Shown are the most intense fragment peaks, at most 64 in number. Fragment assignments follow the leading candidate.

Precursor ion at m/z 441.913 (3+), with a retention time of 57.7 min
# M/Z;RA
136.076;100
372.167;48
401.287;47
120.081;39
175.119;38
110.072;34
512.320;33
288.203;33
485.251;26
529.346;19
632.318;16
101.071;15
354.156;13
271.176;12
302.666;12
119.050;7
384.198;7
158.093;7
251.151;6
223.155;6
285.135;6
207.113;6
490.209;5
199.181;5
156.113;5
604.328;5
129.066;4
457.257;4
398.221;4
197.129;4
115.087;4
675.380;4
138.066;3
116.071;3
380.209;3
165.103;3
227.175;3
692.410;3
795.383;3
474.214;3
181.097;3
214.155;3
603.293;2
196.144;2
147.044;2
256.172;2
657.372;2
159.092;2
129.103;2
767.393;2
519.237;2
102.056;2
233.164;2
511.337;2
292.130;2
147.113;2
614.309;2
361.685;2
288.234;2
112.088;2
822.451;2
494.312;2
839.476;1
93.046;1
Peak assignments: y1 +R (175.119) | y2 +L (288.203) | y3 +I (401.287) | y4 +Q (529.346) | y5 +Y (692.410) | y6 +F (839.476) | b3 +SFH (372.167) | b4 +I (485.251) | b5 +F (632.318) | b6 +Y (795.383) | y1-NH3 (158.093) | y2-NH3 (271.176) | y4-H2O (511.337) | y4-NH3 (512.320) | y5-NH3 (675.380) | y6-NH3 (822.451) | b3-H2O (354.156) | b5-H2O (614.309) | a2 (207.113) | a4 (457.257) | a5 (604.328) | a6 (767.393) | IL-CO internal (199.181) | HI-CO internal (223.155) | IL internal (227.175) | HI internal (251.151) | FH internal (285.135) | YQ internal (292.130) | FHI internal (398.221) | imm(Q) (101.071) | imm(H) (110.072) | imm(R-NH3) (112.088) | imm(F) (120.081) | imm(Y) (136.076)
Top candidate: SFHIFYQILR
Est. probability: 0.99
Next best: none in contention
Chemical formula: C65H94N16O14
Calculated monoisotopic mass: 1322.7135 Da
Explained intensity: 85%
Cleavages seen: 7 of 9

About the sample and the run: The enzyme used for digestion was trypsin. Fragmentation mode: HCD.